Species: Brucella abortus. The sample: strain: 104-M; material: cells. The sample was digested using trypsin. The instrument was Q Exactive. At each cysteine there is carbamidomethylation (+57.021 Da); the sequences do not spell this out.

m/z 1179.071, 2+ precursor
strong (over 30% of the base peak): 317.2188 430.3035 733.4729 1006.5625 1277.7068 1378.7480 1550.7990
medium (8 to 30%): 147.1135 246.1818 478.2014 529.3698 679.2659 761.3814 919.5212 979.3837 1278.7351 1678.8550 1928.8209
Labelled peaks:
147.1135: y1 +K
246.1818: y2 +V
317.2188: y3 +A
430.3035: y4 +I
529.3698: y5 +V
733.4729: y7 +GF
919.5212: y9 +GE
1006.5625: y10 +S
1277.7068: y13 +GTI
1378.7480: y14 +T
1550.7990: y16 +GD
1678.8550: y17 +Q
679.2659: b7
979.3837: b10 +QGD
Proposed peptide: YGESGGQQGDTGTISGEGFVIAVK, 99%
Modifications: none; Chemical formula: C101H157N27O38; Monoisotopic mass: 2356.1183 Da; Intensity explained: 90%; Backbone bonds with an ion: 12 of 23; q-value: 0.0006; From protein: Alanine--tRNA ligase (alaS, Q57CU0); Location: 498-521; Taxon: Brucella abortus; Observed mass: 2356.127 Da